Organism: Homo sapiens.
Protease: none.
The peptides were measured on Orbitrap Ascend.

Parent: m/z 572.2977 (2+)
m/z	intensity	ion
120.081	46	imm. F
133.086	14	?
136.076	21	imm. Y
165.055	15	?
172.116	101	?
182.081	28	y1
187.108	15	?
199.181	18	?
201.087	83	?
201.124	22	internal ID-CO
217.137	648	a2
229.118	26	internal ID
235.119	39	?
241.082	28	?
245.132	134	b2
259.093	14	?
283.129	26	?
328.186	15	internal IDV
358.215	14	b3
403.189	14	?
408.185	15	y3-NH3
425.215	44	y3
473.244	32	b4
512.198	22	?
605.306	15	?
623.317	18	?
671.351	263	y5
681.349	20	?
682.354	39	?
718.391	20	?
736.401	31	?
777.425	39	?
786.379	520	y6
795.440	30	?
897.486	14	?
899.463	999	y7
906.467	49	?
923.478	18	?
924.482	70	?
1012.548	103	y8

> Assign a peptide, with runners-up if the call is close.
MIIDVFSRY - 0.99